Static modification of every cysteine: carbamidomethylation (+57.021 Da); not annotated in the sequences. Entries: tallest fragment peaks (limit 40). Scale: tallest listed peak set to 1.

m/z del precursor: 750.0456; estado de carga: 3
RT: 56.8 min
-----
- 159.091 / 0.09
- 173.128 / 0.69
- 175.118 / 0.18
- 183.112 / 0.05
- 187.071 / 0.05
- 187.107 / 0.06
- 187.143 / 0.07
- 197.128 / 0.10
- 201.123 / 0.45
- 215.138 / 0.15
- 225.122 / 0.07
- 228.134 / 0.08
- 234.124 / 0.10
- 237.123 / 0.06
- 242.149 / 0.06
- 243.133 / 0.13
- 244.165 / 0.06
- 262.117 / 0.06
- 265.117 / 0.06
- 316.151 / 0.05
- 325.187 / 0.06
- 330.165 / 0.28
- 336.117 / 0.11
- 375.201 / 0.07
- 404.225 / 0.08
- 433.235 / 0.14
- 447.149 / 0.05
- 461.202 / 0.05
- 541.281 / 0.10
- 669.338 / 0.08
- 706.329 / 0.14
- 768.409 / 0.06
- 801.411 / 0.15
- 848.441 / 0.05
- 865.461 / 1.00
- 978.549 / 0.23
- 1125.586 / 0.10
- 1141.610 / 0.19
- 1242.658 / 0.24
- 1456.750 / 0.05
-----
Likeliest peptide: SLELEGYDVTYLPVQHATGR (confidence 99%)
Calculated monoisotopic mass: 2247.1172 Da | Precursor error: -1.0 ppm | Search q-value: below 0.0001 | Protein: cysteine desulfurase (PTTT1_LOCUS46423, A0A8J9X822) | Protein's organism: Phaeodactylum tricornutum | Order not shown by the fragments: S1-L2, L4-Y7, D8-V9, A17-G19
Ions assigned: 173.128 (a(2)), 175.118 (y(1)), 183.112 (b(2)-H2O), 187.071 (EG internal), 197.128 (PV internal), 201.123 (b(2)), 215.138 (LE-CO internal), 225.122 (LE-H2O internal), 228.134 (VQ internal), 237.123 (TY-CO internal), 243.133 (LE internal), 265.117 (TY internal), 316.151 (DVT internal), 325.187 (PVQ internal), 330.165 (b(3)), 336.117 (GYD internal), 404.225 (y(4)), 433.235 (y(8)^2), 541.281 (y(5)), 669.338 (y(6)), 768.409 (y(7)), 801.411 (y(14)-H2O^2), 848.441 (y(8)-NH3), 865.461 (y(8)), 978.549 (y(9)), 1141.610 (y(10)), 1242.658 (y(11)), 1456.750 (y(13))

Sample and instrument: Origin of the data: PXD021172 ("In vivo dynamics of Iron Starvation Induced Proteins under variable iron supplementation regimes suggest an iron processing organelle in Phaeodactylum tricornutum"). Sample species: Phaeodactylum tricornutum. Conditions of this sample: material: cells. Proteolysis: trypsin. Data were collected on Q Exactive Plus.